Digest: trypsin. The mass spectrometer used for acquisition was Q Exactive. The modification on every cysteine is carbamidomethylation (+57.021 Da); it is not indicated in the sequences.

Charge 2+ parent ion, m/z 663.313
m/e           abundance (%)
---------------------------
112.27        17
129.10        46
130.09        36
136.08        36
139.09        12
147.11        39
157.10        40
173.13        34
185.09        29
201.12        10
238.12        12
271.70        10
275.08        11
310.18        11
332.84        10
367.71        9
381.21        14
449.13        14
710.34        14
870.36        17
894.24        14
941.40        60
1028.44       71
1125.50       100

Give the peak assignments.
147.11,y1
310.18,y2
381.21,y3
710.34,y6
941.40,y8
1028.44,y9
1125.50,y10
201.12,b2
129.10,y1-H2O
130.09,y1-NH3
173.13,a2
157.10,int SP-CO
185.09,int SP
275.08,int CN
136.08,imm(Y)

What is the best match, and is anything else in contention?
LSPSACNSQAYK (firm)

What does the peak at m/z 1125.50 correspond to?
m/z 1125.50 = y10; the last 10 residues (PSACNSQAYK), charge 1+.

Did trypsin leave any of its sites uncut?
No.

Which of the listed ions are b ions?
b2.

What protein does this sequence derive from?
Nitroreductase (TPE_0786, S5ZL35, Treponema pedis), residues 36 to 47.